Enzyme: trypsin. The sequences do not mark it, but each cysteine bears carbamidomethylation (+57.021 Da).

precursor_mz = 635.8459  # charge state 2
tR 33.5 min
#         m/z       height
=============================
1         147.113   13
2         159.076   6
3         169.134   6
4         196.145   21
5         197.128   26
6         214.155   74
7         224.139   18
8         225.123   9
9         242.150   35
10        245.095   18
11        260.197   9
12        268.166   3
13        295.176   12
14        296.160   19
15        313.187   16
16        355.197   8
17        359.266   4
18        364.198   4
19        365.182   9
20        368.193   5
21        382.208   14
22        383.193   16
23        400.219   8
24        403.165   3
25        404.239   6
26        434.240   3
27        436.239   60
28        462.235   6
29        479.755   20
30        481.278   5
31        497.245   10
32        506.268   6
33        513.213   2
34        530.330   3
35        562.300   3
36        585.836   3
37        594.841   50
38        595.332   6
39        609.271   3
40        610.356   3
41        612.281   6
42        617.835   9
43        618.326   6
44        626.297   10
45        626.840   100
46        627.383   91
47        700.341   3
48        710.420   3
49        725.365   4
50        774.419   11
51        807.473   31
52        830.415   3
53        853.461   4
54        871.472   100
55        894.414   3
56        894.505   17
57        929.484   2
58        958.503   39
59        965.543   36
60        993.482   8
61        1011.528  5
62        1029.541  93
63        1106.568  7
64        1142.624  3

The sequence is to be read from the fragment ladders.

The precursor at m/z 635.8459 with charge 2+ has a neutral mass of 1269.677 Da.

y series, read from the C-terminus, beginning at water plus a proton (19.018):
y1 147.113: +128.095 = K
y2 260.197: +113.084 = L/I
y3 359.266: +99.069 = V
y5 530.330: +171.064 = possibly G + N (order not shown)
y6 627.383: +97.053 = P
y7 774.419: +147.036 = M(+15.99)
y8 871.472: +97.053 = P
y9 958.503: +87.031 = S
y10 1029.541: +71.038 = A
y11 1142.624: +113.083 = L/I
Spacing between the final y ion and MH+: 128.06 = Q

b ladder as read from the N-terminus, with a proton (1.007) as the base:
b2 242.150: +241.143 = possibly L/I + Q (order not shown)
b3 313.187: +71.037 = A
b4 400.219: +87.032 = S

These steps get as far as QLASPM[Oxidation]P{171.064}VLK, leaving the gaps open. L stands for leucine or isoleucine, which have the same mass.

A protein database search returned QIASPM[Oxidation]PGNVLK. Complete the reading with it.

GN accounts for the 171.064 gap (calc. 171.064).
Whole peptide: calculated 1269.675 Da, measured 1269.677.

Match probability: 99%
Peak identities:
| m/z | ion |
|---|---|
| 147.11 | y1 |
| 260.20 | y2 |
| 359.27 | y3 |
| 530.33 | y5 |
| 627.38 | y6 |
| 774.42 | y7 |
| 871.47 | y8 |
| 436.24 | y8(2+) |
| 958.50 | y9 |
| 479.76 | y9(2+) |
| 1029.54 | y10 |
| 1142.62 | y11 |
| 242.15 | b2 |
| 313.19 | b3 |
| 400.22 | b4 |
| 610.36 | y6-NH3 |
| 710.42 | y7-CH4SO |
| 807.47 | y8-CH4SO |
| 404.24 | y8-CH4SO(2+) |
| 894.51 | y9-CH4SO |
| 965.54 | y10-CH4SO |
| 1011.53 | y10-H2O |
| 506.27 | y10-H2O(2+) |
| 224.14 | b2-H2O |
| 225.12 | b2-NH3 |
| 295.18 | b3-H2O |
| 296.16 | b3-NH3 |
| 382.21 | b4-H2O |
| 383.19 | b4-NH3 |
| 626.30 | b6-H2O |
| 894.41 | b9-H2O |
| 993.48 | b10-H2O |
| 1106.57 | b11-H2O |
| 214.16 | a2 |
| 626.84 | precursor-H2O(2+) |
| 159.08 | int. AS |
| 245.10 | int. PM[Oxidation] |
| 368.19 | int. PGNV |
| 403.17 | int. ASPM[Oxidation] |
| 481.28 | int. PGNVL |
| 513.21 | int. PM[Oxidation]PGN |
| 612.28 | int. PM[Oxidation]PGNV |